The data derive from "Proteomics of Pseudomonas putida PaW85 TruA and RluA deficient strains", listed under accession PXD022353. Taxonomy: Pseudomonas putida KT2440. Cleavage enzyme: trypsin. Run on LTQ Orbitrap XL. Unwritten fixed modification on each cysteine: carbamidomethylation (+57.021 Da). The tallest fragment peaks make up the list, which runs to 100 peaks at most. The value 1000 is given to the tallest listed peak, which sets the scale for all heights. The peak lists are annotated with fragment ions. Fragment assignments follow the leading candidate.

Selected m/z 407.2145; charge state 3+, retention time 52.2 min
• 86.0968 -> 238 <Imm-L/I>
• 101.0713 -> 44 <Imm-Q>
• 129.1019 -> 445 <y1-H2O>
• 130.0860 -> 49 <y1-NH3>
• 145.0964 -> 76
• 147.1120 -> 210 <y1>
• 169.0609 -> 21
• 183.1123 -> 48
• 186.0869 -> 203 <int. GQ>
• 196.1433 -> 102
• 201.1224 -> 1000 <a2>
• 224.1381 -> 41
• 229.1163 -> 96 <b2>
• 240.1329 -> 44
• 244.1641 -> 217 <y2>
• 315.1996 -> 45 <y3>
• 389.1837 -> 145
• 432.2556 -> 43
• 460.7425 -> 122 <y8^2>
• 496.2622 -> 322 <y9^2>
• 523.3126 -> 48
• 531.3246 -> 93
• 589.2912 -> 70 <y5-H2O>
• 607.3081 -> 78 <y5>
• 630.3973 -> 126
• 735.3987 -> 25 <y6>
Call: DLAGQKYEAPK
Assignment confidence: high, 99%
Not ruled out: none in contention
Modifications: none
Elemental formula: C54H86N14O18
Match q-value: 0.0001
Source protein: Glucans biosynthesis protein G (opgG, Q88D03)
Position in protein: 29-39
Organism: Pseudomonas putida
Neutral mass: 1218.622 Da